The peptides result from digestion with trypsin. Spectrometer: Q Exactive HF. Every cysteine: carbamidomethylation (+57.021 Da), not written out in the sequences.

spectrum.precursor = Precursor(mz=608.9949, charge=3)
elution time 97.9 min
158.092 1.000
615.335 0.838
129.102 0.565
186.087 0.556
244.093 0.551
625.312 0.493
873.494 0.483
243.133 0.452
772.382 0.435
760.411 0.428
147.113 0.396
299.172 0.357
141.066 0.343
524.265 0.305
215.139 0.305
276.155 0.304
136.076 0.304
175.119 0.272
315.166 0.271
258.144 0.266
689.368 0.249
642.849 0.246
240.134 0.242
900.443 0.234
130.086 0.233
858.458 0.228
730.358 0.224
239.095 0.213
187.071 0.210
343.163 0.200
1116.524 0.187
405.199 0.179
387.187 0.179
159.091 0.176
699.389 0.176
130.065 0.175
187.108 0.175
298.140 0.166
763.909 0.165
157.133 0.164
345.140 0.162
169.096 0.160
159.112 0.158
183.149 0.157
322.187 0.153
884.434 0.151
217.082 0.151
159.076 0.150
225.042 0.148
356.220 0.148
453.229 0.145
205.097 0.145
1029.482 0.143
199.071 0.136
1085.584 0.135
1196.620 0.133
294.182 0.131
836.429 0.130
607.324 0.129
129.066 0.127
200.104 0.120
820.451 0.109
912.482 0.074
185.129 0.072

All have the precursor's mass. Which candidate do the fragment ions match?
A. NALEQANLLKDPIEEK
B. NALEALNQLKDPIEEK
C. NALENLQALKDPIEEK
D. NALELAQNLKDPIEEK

D = NALELAQNLKDPIEEK. Matching b and y ions: 11 for A, 12 for B, 11 for C and 14 for D.

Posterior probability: 99%
Matched peaks:
129.102 → y1-H2O
130.086 → y1-NH3
147.113 → y1
158.092 → a2
186.087 → b2
258.144 → y2-H2O
276.155 → y2
299.172 → b3
356.220 → internal LEL
387.187 → y3-H2O
405.199 → y3
524.265 → b5-NH3
607.324 → y10^2
615.335 → y5
642.849 → y11^2
699.389 → y12^2
730.358 → y6
763.909 → y13^2
820.451 → y14^2
836.429 → b8-H2O
858.458 → y7
1085.584 → y9
1196.620 → y10-NH3
Apparently also in the isolation window: VSEQFTAMFR/2 at m/z 608.29, with y1 175.119, b2 187.108, y2 322.187, y3 453.229, y5 625.312, y6 772.382, y7 900.443, y8 1029.482, y9 1116.524